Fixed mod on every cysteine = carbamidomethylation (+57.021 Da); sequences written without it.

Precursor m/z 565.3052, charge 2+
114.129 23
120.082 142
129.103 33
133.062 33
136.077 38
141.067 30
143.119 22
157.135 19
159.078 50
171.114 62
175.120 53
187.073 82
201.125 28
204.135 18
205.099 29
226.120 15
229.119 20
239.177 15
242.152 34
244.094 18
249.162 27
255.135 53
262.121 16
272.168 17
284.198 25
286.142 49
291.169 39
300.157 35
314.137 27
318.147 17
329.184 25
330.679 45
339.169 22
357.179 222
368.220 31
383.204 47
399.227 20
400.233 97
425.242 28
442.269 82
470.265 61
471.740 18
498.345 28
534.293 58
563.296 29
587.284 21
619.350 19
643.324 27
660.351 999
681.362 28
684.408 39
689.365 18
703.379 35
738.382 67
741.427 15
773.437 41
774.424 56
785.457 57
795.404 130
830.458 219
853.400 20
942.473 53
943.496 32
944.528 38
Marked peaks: {"136.08": "imm(Y)", "143.12": "int IG-CO", "159.08": "a2", "171.11": "int IG", "175.12": "y1", "187.07": "b2", "201.13": "int DI-CO", "226.12": "int PQ", "229.12": "int DI", "284.20": "int IGL", "286.14": "int DIG", "300.16": "b3", "329.18": "a4", "330.68": "y5^2", "339.17": "b4-H2O", "357.18": "b4", "383.20": "y3-NH3", "399.23": "int DIGL", "400.23": "y3", "442.27": "a5", "470.27": "b5", "563.30": "y4", "643.32": "y5-NH3", "660.35": "y5", "773.44": "y6", "830.46": "y7"}
Shortlist:
  ADIGLPYPQR (confidence 0.99)
PTMs: none | Calculated monoisotopic mass: 1128.5928 Da | Mass error: +2.7 ppm | Matched intensity: 64% | Bonds covered: 7 of 9 | Source protein: ZZ-type zinc finger-containing protein 3 (ZZZ3, Q8IYH5) | Location: 549-558 | Taxon: Homo sapiens | Measured neutral mass: 1128.596 Da | Order not fixed by the main ion series: A1-D2, P8-Q9

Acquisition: In terms of species, the sample is from Homo sapiens. The peptides come from proteins digested with trypsin. Fragment ions were generated by HCD.